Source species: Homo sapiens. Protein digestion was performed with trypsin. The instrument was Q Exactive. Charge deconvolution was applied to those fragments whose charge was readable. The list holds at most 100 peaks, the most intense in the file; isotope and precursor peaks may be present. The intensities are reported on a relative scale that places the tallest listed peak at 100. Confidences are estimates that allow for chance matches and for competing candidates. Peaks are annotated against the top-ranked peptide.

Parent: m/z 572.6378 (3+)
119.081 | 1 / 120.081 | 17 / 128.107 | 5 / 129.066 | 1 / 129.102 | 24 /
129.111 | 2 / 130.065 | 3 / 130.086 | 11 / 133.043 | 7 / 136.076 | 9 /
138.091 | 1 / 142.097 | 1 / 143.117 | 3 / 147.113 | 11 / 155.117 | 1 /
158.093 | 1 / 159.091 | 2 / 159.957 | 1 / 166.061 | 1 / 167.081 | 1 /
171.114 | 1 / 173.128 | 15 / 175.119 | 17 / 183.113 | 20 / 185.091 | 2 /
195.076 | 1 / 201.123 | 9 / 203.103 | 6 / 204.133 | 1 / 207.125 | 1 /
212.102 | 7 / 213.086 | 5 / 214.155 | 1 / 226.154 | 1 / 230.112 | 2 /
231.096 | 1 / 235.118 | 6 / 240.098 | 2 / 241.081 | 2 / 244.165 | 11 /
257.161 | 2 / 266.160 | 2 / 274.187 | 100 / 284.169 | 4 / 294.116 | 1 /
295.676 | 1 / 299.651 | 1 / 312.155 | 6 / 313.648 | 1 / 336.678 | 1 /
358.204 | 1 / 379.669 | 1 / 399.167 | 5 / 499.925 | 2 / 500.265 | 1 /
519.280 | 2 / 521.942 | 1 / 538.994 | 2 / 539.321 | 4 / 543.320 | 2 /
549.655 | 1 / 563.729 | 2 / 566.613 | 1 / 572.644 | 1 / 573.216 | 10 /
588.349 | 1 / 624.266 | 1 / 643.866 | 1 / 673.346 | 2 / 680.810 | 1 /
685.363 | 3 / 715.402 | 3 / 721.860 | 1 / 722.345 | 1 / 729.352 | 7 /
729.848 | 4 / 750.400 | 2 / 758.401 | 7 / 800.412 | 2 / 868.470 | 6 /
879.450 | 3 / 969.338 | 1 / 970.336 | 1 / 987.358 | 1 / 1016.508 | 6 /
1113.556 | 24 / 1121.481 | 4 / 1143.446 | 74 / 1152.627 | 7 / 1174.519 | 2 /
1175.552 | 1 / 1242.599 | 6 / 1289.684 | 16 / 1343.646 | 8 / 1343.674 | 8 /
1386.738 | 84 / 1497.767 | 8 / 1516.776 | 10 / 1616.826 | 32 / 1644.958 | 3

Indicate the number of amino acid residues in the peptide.
14 residues.

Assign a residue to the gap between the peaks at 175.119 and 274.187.
Peak-to-peak difference 99.068; matches valine (V), residue mass 99.068.

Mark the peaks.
[(175.12, "y1 +R"), (274.19, "y2 +V"), (336.68, "y5^2 +PWD"), (868.47, "y7 +PV"), (1152.63, "y9 +QR"), (1289.68, "y10 +H"), (1386.74, "y11 +P"), (1616.83, "y13 +TE"), (201.12, "b2 +VT"), (721.86, "b12^2"), (158.09, "y1-17"), (257.16, "y2-17"), (685.36, "y11-17^2"), (1497.77, "y12-18"), (183.11, "b2-18"), (312.16, "b3-18"), (173.13, "a2"), (203.10, "int TE-28"), (207.13, "int PH-28"), (213.09, "int TE-18"), (231.10, "int TE"), (235.12, "int PH"), (399.17, "int PWD"), (519.28, "int PHQR"), (715.40, "int PHQRPV"), (159.09, "immonium W")]

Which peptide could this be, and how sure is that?
VTEPHQRPVPWDVR (confidence 0.99)

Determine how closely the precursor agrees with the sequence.
Taking 572.6374 as the calculated m/z, the error equals +0.7 ppm.

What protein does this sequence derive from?
Transmembrane protein 132A (TMEM132A, Q24JP5), residues 111 to 124.